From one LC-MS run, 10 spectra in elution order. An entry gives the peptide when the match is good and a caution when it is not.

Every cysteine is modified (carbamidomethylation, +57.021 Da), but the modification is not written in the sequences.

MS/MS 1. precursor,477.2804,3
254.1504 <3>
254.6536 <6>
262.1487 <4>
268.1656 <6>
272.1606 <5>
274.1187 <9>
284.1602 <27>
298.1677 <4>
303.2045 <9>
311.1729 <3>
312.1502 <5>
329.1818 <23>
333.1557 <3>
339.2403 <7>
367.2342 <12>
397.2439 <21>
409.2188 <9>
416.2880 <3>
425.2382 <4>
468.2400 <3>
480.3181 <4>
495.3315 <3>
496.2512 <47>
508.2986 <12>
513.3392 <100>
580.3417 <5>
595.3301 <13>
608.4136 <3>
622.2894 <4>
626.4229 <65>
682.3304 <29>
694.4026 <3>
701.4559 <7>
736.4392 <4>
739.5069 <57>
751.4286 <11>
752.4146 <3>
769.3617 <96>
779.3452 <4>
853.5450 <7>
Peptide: PVIGVGGVGVSPVHR
ID confidence: fairly high
Other contenders: none close
Calculated monoisotopic mass: 1428.8201 Da | Explained intensity: 12% | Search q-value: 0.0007 | Neutral mass: 1428.819 Da
Identified fragments: 254.6536 y4(2+); 298.1677 y5(2+); 339.2403 a4; 367.2342 b4; 508.2986 y4; 580.3417 b7; 595.3301 y5; 694.4026 y6; 736.4392 b9; 751.4286 y7

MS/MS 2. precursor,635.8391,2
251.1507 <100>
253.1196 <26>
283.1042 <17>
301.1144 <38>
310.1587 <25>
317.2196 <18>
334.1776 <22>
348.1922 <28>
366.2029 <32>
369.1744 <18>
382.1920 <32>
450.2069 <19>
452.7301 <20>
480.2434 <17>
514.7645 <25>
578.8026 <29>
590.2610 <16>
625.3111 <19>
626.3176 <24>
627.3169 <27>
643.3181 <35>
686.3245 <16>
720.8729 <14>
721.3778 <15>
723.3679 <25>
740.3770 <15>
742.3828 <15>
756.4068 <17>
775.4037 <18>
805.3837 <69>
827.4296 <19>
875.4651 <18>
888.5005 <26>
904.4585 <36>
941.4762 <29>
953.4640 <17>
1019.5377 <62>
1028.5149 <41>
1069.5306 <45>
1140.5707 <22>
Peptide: LHMLNMGGVIGK at M+1
ID confidence: low
Other contenders: none close
Neutral mass: 1269.664 Da (M+1 peak)
Identified fragments: 251.1507 b2; 317.2196 y3; 382.1920 b3; 578.8026 y11(2+); 775.4037 y8; 888.5005 y9; 953.4640 b9; 1019.5377 y10

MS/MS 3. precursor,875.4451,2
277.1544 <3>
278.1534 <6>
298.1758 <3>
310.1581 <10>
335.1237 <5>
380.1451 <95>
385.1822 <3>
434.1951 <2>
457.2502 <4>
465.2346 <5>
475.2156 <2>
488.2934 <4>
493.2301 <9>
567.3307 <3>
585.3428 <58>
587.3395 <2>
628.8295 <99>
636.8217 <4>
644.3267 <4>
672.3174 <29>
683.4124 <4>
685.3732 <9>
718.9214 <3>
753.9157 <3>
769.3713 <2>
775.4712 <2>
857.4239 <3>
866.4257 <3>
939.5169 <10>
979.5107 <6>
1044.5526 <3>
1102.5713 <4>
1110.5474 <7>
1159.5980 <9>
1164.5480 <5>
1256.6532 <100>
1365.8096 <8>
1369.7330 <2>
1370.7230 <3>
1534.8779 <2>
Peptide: SEYLPGYK(+226.08)PPLMK at M+1
ID confidence: fairly high
Other contenders: none close
Calculated monoisotopic mass: 1747.8677 Da | Explained intensity: 85% | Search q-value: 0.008 | Species: Myxococcus xanthus | Neutral mass: 1748.876 Da (M+1 peak)
Identified fragments: 277.1544 int. YL; 278.1534 y2; 380.1451 b3; 465.2346 a4; 475.2156 b4-18; 488.2934 y4; 493.2301 b4; 585.3428 y5; 628.8295 y9(2+); 672.3174 int. PGYK(+226.08); 685.3732 y10(2+); 769.3713 int. PGYK(+226.08)P; 866.4257 prec-17(2+); 939.5169 y6; 1102.5713 y7; 1159.5980 y8; 1164.5480 b8; 1256.6532 y9; 1369.7330 y10

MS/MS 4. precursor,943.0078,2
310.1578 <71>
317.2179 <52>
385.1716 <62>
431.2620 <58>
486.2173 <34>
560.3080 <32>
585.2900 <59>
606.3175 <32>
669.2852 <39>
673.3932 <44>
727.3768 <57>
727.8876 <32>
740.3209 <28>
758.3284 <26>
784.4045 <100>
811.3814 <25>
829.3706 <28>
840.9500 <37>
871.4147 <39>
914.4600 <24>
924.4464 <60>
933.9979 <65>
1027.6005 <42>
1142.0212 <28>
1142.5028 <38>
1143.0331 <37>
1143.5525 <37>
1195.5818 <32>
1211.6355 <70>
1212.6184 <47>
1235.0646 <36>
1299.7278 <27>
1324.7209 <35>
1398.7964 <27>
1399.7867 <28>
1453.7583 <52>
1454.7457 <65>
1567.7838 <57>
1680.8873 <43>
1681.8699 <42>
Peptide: MK(+226.08)VILREDIENLGK at M+1
ID confidence: fairly high
Other contenders: none close
Calculated monoisotopic mass: 1883.0009 Da | Explained intensity: 50% | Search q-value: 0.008 | Species: Myxococcus xanthus | Neutral mass: 1884.001 Da (M+1 peak)
Identified fragments: 317.2179 y3; 431.2620 y4; 486.2173 b2; 560.3080 y5; 585.2900 b3; 606.3175 b8(2+); 673.3932 y6; 727.3768 b10(2+); 784.4045 b11(2+); 840.9500 b12(2+); 933.9979 prec-17(2+); 1211.6355 b8; 1299.7278 y11; 1324.7209 b9; 1398.7964 y12; 1453.7583 b10; 1567.7838 b11; 1680.8873 b12

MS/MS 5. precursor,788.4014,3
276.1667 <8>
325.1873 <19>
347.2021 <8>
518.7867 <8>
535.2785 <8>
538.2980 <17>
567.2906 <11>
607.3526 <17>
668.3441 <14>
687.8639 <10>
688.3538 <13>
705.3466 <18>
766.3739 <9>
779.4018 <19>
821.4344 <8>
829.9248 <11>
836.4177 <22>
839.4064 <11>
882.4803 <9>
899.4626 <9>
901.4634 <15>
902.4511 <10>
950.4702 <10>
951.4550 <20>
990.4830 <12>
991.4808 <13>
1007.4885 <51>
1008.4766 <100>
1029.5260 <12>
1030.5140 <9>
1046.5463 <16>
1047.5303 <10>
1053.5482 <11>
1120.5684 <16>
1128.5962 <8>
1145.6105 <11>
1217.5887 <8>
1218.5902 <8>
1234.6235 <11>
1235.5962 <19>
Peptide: VLESFEPVQVN(+0.98)IGNGGDFLATR
ID confidence: medium
Other contenders: VLESFEPVQVNIGN(+0.98)GGDFLATR, very low
Neutral mass: 2362.182 Da
Identified fragments (first sequence): 276.1667 y2; 325.1873 int. PVQ; 347.2021 y3; 607.3526 y5; 705.3466 b6; 779.4018 y7; 829.9248 y16(2+); 836.4177 y8; 901.4634 b8; 950.4702 y9; 1007.4885 y10; 1029.5260 b9; 1120.5684 y11; 1128.5962 b10; 1217.5887 y12-18; 1218.5902 y12-18 13C; 1235.5962 y12

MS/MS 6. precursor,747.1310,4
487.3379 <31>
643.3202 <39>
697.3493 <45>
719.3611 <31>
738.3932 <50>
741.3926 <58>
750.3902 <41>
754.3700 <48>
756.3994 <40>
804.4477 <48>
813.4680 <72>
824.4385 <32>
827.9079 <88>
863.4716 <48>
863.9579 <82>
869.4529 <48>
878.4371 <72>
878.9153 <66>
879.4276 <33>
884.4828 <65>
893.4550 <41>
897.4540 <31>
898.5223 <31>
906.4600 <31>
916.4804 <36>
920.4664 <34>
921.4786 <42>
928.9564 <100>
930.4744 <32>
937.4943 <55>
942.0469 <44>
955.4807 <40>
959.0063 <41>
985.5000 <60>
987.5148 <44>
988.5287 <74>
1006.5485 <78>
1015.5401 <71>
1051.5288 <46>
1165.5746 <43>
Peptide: LIQAQSTAAMLTTFNEVDM(+15.99)GEVMALRK at M+1
ID confidence: low
Other contenders: LIQAQSTAAMLTTFNEVDMGEVM(+15.99)ALRK at M+1, low
Too few site-determining ions to place the modification firmly.
Neutral mass: 2984.495 Da (M+1 peak)
Identified fragments (first sequence): 487.3379 y4; 697.3493 y12(2+); 754.3700 y13(2+); 827.9079 y14(2+); 878.4371 y15(2+); 884.4828 b9; 928.9564 y16(2+); 985.5000 y17(2+); 1015.5401 b10; 1165.5746 y10

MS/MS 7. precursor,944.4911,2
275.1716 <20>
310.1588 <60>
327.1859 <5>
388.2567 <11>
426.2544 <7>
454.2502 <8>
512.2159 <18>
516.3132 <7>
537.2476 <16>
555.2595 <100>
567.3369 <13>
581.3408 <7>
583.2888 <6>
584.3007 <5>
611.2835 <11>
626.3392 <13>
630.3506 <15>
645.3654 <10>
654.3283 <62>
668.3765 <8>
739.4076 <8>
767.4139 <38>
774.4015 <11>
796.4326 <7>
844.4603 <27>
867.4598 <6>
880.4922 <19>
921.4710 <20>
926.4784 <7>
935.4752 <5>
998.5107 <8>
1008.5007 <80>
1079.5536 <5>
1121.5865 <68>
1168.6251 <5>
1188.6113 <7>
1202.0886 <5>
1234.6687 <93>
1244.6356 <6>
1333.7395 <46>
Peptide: AEK(+226.08)VIISFEEQLAGK
ID confidence: fairly high
Other contenders: none close
Calculated monoisotopic mass: 1886.9812 Da | Explained intensity: 76% | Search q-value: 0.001 | Species: Myxococcus xanthus | Neutral mass: 1886.968 Da
Identified fragments: 275.1716 y3; 388.2567 y4; 426.2544 int. K(+226.08)V-28; 454.2502 int. K(+226.08)V; 516.3132 y5; 537.2476 b3-18; 555.2595 b3; 567.3369 int. K(+226.08)VI; 583.2888 int. EK(+226.08)V; 626.3392 a4; 654.3283 b4; 767.4139 b5; 774.4015 y7; 844.4603 y13(2+); 880.4922 b6; 921.4710 y8; 1008.5007 y9; 1121.5865 y10; 1234.6687 y11; 1333.7395 y12

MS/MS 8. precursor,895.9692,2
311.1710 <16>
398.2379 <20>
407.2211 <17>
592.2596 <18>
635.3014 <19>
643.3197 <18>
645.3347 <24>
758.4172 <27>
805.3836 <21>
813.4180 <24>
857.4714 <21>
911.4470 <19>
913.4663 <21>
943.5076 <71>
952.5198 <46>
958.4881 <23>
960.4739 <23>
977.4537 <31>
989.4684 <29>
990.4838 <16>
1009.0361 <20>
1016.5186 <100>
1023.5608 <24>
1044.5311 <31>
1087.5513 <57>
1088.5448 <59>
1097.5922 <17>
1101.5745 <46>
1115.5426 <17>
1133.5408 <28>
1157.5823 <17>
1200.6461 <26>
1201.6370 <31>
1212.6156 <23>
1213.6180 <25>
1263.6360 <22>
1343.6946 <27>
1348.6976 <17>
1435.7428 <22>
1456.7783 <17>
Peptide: EILSFIVK(+226.08)ETETR
ID confidence: fairly high
Other contenders: none close
Calculated monoisotopic mass: 1789.9284 Da | Explained intensity: 16% | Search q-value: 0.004 | Species: Myxococcus xanthus | Neutral mass: 1789.924 Da
Identified fragments: 635.3014 y5; 989.4684 y6; 1088.5448 y7; 1201.6370 y8; 1348.6976 y9; 1435.7428 y10

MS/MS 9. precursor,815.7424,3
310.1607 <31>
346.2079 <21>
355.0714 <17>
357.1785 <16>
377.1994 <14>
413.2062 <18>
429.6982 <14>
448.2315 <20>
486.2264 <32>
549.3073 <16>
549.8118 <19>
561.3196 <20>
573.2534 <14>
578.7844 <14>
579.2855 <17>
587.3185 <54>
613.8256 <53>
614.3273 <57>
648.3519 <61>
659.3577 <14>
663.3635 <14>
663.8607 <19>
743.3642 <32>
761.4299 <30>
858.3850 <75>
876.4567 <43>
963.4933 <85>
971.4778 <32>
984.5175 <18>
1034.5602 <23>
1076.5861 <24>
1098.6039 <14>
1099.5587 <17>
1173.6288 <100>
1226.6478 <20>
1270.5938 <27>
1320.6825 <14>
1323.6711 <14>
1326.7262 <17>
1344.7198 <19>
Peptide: MK(+226.08)SAVDLQGNPLSDISLAAMR at M+2
ID confidence: fairly high
Other contenders: none close
Calculated monoisotopic mass: 2442.2069 Da | Explained intensity: 66% | Neutral mass: 2444.205 Da (M+2 peak)
Identified fragments: 357.1785 int. DLQ; 377.1994 y3; 413.2062 int. PLSD; 429.6982 b6(2+); 448.2315 y4; 486.2264 b2; 561.3196 y5; 573.2534 b3; 578.7844 b9(2+); 579.2855 b9(2+) 13C; 587.3185 y11(2+); 648.3519 y6; 743.3642 b5; 761.4299 y7; 858.3850 b6; 876.4567 y8; 963.4933 y9; 971.4778 b7; 1076.5861 y10; 1173.6288 y11; 1270.5938 b10; 1344.7198 y13

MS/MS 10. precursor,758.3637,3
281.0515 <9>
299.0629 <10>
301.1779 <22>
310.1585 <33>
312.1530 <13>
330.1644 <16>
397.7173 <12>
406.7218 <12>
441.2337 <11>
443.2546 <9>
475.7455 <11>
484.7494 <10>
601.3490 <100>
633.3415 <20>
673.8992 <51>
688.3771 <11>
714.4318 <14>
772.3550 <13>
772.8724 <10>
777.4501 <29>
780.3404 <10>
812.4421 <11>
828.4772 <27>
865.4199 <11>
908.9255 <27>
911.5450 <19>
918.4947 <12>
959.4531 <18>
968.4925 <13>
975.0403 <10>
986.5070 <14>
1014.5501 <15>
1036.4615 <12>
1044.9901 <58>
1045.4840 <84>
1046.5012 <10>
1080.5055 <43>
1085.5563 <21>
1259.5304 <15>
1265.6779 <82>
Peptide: LAGNTSWSTFGDWNLPMVVR and a sodium ion in place of a proton (+21.982 Da), position not fixed by the fragments
ID confidence: low
Other contenders: none close
Neutral mass: 2272.069 Da
Identified fragments: 301.1779 y5(2+); 601.3490 y5; 714.4318 y6; 828.4772 y7; 865.4199 y14(2+); 908.9255 y15(2+); 959.4531 y16(2+); 1014.5501 y8; 1036.4615 y18-17(2+); 1044.9901 y18(2+); 1045.4840 y18(2+) 13C; 1080.5055 y19(2+); 1259.5304 b12

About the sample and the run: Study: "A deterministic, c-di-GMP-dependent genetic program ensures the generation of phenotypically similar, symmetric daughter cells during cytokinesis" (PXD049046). The sample was sourced from Myxococcus xanthus. Conditions of this sample: material: cells; treatment: biotin 100 µM and cephalexin 35 µg/ml; time: 4 h; medium: 1% CTT liquid medium; extract: streptavidin enrichment of biotinylated proteins, on-bead tryptic digest. Digestion of the proteins employed trypsin. The measurements used Orbitrap Exploris 480 as the mass spectrometer and HCD for fragmentation.